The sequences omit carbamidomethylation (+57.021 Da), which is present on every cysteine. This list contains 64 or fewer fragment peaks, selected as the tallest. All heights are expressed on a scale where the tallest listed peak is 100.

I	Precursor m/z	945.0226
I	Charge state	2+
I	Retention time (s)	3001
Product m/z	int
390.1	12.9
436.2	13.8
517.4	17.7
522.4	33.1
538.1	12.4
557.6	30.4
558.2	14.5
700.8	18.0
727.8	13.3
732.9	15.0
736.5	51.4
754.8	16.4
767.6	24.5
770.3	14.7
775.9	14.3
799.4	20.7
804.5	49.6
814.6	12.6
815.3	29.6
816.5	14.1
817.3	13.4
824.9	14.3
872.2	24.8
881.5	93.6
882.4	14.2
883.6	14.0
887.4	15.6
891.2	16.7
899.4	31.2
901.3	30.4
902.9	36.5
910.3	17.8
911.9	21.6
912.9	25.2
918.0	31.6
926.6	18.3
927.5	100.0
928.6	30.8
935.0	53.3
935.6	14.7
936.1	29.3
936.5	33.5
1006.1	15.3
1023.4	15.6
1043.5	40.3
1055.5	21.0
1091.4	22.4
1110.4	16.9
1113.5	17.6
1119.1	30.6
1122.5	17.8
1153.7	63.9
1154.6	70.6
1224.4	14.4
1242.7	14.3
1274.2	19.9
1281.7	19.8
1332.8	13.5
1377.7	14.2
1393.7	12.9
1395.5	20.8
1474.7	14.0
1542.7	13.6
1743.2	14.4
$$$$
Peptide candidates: {"LNVGSHKPSTTPLPLAEK": "highly likely, 90%"}
PTMs: none
Calculated mass: 1888.0418 Da
Precursor error: -5.9 ppm
Matched intensity: 18%
Cleavages seen: 5 of 17
Source protein: Uncharacterized protein (AB1Y20_009044, A0AB34JZM0)
Species: Prymnesium parvum
Neutral mass: 1888.031 Da
Order not fixed by the main ion series: L1-H6, P8-T11, P12-L13, P14-E17
Peaks accounted for:
y11: 1153.7
b7: 736.5
parent-H2O++: 936.5
y5: 557.6
b17++: 872.2
y7: 767.6
y12: 1281.7
b11: 1122.5
b17: 1743.2
b13: 1332.8

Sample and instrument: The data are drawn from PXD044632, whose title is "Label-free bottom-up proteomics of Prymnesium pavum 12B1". The sample under study is from Prymnesium parvum. Recorded for this sample: strain: 12B1; material: lyophilized cell pellet; extract: tryptic peptides (urea/SDS lysate). Digestion was done with trypsin. For these measurements the instrument was Orbitrap Fusion and fragmentation was done by CID. Fragment m/z values are accurate only to about 0.5.